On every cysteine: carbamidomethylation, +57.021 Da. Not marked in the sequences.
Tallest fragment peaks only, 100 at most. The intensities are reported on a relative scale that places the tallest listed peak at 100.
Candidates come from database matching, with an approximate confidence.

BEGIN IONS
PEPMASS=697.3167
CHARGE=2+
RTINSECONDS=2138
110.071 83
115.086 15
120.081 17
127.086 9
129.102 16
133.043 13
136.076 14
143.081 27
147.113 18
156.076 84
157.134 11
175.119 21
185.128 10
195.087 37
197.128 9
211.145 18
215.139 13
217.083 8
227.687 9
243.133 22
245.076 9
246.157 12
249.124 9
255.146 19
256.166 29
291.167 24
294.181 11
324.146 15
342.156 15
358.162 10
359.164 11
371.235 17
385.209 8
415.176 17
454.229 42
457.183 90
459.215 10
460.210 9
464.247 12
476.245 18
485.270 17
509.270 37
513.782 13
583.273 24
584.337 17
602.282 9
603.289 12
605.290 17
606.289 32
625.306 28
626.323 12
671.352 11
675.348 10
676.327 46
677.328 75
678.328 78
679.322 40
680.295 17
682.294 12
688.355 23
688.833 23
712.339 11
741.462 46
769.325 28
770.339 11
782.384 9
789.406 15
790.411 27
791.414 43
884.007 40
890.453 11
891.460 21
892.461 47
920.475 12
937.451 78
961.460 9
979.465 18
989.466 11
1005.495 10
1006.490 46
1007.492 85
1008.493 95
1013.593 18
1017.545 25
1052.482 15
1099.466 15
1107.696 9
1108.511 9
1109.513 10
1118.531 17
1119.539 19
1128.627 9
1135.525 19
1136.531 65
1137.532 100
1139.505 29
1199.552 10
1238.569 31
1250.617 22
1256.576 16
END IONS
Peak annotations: {"110.071": "H immonium", "120.081": "F immonium", "133.043": "C(cam) immonium", "156.076": "y1", "195.087": "b2", "255.146": "y2", "324.146": "b3-H2O", "342.156": "b3", "415.176": "y3", "457.183": "b4", "625.306": "y5", "682.294": "b6", "712.339": "y6", "769.325": "b7", "937.451": "y8", "961.460": "b9-H2O", "979.465": "b9", "1052.482": "y9", "1139.505": "b10", "1199.552": "y10", "1238.569": "b11", "1256.576": "y11"}
Top candidate: HGFDPQSPLCVH, 0.99
Mods: only the fixed ones; Monoisotopic mass: 1392.6245 Da; Mass error: -4.0 ppm; Share of listed intensity explained: 27%; Cleavages seen: 9 of 11; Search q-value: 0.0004; From protein: Protein CREG1 (CREG1, O75629); Measured neutral mass: 1392.619 Da; Specificity: one end was not made by the enzyme; Residues whose order the peaks leave open: P5-Q6, P8-L9

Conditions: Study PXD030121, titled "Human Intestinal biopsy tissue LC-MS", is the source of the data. The sample was prepared from Homo sapiens. Recorded for this sample: material: colon biopsy tissue; clinical group: severe ulcerative colitis; treatment: none (no infliximab history). The sample was digested using trypsin. MS2 spectra: HCD, acquired on Orbitrap Exploris 480.